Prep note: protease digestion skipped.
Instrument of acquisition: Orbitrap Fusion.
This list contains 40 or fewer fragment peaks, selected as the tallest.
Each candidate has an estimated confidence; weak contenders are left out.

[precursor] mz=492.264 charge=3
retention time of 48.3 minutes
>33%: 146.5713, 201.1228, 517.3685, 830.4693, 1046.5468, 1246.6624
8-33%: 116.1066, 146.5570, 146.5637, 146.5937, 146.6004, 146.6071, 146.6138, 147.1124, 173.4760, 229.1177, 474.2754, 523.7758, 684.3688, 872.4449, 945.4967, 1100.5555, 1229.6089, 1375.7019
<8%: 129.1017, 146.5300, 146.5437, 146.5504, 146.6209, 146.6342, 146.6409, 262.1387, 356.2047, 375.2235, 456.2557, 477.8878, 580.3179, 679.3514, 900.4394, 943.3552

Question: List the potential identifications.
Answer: VESITDIRADIDK (0.99)

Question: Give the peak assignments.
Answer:
- y1 +K, 147.1124
- y2 +D, 262.1387
- y3 +I, 375.2235
- y7, 830.4693
- y8 +D, 945.4967
- y9 +T, 1046.5468
- y9(2+), 523.7758
- y10(2+) +I, 580.3179
- y11 +S, 1246.6624
- y12 +E, 1375.7019
- b2 +VE, 229.1177
- b10, 1100.5555
- y1-18, 129.1017
- y12-18(2+), 679.3514
- a2, 201.1228
- internal DIRA, 456.2557

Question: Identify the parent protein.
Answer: Lysosome-associated membrane glycoprotein 1 (LAMP1, P11279), residues 139 to 151.

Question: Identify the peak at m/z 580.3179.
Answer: What appears at m/z 580.3179 is y10(2+), namely the last 10 residues (ITDIRADIDK), charge 2+.

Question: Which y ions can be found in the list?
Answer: y1, y2, y3, y7, y8, y9, y10, y11 and y12.

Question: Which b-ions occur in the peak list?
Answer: b2 and b10.